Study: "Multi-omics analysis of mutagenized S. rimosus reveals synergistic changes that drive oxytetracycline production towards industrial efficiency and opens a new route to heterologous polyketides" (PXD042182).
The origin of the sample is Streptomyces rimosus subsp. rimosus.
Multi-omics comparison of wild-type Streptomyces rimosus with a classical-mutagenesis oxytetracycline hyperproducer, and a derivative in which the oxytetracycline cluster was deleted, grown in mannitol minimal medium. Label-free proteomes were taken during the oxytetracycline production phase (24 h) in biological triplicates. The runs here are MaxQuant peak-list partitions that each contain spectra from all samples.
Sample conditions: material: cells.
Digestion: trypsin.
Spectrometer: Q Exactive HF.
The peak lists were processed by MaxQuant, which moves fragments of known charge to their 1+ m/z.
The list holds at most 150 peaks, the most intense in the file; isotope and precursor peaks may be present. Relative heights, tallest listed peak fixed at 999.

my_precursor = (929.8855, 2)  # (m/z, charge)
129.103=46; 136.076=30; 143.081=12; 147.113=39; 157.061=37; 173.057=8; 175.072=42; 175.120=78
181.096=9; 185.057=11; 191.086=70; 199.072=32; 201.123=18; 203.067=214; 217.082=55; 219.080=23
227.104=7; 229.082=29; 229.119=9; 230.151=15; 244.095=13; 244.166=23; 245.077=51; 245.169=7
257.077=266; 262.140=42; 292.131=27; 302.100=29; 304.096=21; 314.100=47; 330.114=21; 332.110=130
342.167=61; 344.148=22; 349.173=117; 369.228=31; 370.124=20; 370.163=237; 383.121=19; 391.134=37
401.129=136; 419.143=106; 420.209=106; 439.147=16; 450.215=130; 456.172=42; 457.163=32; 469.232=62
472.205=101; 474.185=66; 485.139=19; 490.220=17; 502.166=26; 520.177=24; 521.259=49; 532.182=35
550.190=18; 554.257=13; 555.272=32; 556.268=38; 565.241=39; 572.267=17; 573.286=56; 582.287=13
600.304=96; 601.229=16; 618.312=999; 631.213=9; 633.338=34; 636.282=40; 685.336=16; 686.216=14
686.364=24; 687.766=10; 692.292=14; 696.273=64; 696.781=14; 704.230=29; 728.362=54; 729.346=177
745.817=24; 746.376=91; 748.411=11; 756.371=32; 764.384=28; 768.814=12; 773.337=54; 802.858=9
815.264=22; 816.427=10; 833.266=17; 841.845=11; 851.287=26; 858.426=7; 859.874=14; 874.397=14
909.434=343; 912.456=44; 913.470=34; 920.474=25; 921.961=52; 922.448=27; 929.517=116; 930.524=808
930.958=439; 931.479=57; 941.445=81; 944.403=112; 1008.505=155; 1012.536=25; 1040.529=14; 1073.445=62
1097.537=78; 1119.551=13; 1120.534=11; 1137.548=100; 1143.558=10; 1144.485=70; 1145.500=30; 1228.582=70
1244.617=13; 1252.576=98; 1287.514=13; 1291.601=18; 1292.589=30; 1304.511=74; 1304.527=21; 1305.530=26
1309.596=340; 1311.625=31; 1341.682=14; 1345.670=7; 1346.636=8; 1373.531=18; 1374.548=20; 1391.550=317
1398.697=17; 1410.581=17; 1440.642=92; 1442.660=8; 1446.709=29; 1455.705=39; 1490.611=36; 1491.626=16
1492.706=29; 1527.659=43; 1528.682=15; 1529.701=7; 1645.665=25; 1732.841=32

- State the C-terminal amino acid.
  K = lysine.

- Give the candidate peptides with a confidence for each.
  1. SDESMGDEVYQPTASDK (prob. 99%)

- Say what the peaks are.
  y6 (618.312) | y8 (909.434) | y12 (1309.596) | b2 (203.067) | y7-NH3 (729.346) | y9 (1008.505) | b4-H2O (401.129) | b3 (332.110) | y3 (349.173) | b4 (419.143) | y4 (420.209) | PTASD internal (472.205) | y10 (1137.548) | y11 (1252.576) | y6-H2O (600.304) | y13 (1440.642) | y7 (746.376) | SM-CO internal (191.086) | ES internal (217.082) | y7-H2O (728.362) | DE internal (245.077) | y5 (521.259) | b3-H2O (314.100) | y1-H2O (129.103) | y14 (1527.659) | a2 (175.072) | y2 (262.140) | y1 (147.113) | ES-H2O internal (199.072) | imm. Y (136.076) | b7-H2O (704.230) | GDE internal (302.100) | YQ internal (292.131) | SM internal (219.080) | DEV internal (344.148) | MGD internal (304.096) | EV-CO internal (201.123) | b8-H2O (833.266) | b2-H2O (185.057) | EV internal (229.119) | GD internal (173.057)